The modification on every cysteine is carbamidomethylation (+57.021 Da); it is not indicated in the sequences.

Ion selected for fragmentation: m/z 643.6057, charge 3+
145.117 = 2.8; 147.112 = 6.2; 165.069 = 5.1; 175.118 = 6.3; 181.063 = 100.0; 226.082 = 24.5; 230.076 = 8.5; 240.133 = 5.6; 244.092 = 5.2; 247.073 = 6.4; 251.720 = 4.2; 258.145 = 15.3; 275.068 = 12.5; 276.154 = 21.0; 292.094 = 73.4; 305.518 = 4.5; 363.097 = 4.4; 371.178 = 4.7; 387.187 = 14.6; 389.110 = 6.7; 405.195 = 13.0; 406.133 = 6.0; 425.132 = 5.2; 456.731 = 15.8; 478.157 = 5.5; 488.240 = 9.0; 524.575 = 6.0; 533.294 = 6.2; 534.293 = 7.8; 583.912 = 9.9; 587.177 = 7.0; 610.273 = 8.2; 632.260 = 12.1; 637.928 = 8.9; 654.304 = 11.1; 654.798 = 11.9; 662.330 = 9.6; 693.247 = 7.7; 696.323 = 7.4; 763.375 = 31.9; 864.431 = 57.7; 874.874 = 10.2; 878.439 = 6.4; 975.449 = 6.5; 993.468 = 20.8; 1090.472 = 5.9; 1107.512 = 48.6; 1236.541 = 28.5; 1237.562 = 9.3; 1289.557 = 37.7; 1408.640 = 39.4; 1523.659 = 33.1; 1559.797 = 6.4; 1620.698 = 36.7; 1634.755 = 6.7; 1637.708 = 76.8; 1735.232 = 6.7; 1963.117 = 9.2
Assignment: M[Dioxidation]QNDTAENETTEKEEK, good
Mods: dioxidation on M1; Calculated monoisotopic mass: 1927.7953 Da; Precursor error: -0.0 ppm; Cleavages seen: 14 of 15; Protein match: Caldesmon (CALD1, Q05682)
What each peak is: [(147.112, "y1"), (226.082, "int(EN-H2O)"), (230.076, "int(ND)"), (244.092, "int(EN)"), (258.145, "y2-H2O"), (275.068, "b2-NH3"), (276.154, "y2"), (292.094, "b2"), (387.187, "y3-H2O"), (389.110, "b3-NH3"), (405.195, "y3"), (406.133, "b3"), (488.240, "y8-H2O 2+"), (533.294, "y4"), (610.273, "y10-NH3 2+"), (637.928, "precursor-NH3 3+"), (654.304, "y11 2+"), (662.330, "y5"), (693.247, "b6"), (763.375, "y6"), (864.431, "y7"), (874.874, "y15-NH3 2+"), (975.449, "y8-H2O"), (993.468, "y8"), (1090.472, "y9-NH3"), (1107.512, "y9"), (1236.541, "y10"), (1408.640, "y12"), (1523.659, "y13"), (1620.698, "y14-NH3"), (1637.708, "y14")]

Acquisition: Taxonomy: Homo sapiens. Recorded for this sample: material: laser-microdissected glomeruli (FFPE kidney biopsy); clinical group: dense deposit disease. Proteolysis: trypsin.